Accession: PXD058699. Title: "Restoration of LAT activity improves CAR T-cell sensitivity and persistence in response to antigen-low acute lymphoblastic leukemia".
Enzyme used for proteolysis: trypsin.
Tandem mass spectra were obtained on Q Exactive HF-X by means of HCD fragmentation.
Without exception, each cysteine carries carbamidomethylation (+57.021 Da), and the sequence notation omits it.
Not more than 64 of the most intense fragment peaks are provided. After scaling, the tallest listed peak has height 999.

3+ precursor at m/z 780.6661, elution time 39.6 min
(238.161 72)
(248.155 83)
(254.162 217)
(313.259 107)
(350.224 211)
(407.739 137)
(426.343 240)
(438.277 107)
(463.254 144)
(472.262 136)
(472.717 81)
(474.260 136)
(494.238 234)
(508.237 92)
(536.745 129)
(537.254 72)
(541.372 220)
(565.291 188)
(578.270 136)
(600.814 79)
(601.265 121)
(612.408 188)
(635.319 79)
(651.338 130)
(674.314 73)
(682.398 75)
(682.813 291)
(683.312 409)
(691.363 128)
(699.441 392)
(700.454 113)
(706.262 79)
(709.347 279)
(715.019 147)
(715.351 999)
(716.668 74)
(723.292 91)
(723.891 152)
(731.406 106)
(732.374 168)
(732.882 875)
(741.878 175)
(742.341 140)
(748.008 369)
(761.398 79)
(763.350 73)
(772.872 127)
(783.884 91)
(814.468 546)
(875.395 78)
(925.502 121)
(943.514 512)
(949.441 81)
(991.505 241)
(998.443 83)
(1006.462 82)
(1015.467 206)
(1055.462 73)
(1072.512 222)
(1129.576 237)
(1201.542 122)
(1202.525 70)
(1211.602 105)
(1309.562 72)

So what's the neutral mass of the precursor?
2338.976 Da, where the mass equals 3 times (m/z − 1.00728).

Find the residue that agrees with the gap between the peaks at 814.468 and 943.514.
The gap equals 129.046 and corresponds to glutamate (E), which has a residue mass of 129.043.

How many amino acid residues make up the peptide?
It contains 20 residues.

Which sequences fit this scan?
K(+4.03)DSNELS(+79.97)DS(+79.97)AGEEDSADLK(+4.03)R(+6.02), 98%

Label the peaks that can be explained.
m/z 814.468: y7+
m/z 943.514: y8+
m/z 699.441: y6+
m/z 748.008: precursor-H3PO4+++
m/z 426.343: y3+
m/z 1129.576: y10+
m/z 541.372: y4+
m/z 350.224: y6++
m/z 612.408: y5+
m/z 565.291: y10++
m/z 463.254: y8-H2O++
m/z 407.739: y7++
m/z 578.270: b5+
m/z 472.262: y8++
m/z 691.363: b6+
m/z 925.502: y8-H2O+
m/z 313.259: y2+
m/z 248.155: b2+
m/z 635.319: y12-H3PO4++
m/z 600.814: y11++
m/z 875.395: b8-H3PO4+
m/z 1055.462: y19-H3PO4++

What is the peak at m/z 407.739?
m/z 407.739 is labelled y7++, which refers to the last 7 residues (DSADLKR), charge 2+.

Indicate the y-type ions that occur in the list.
y2, y3, y4, y5, y6, y7, y8, y10 and y11.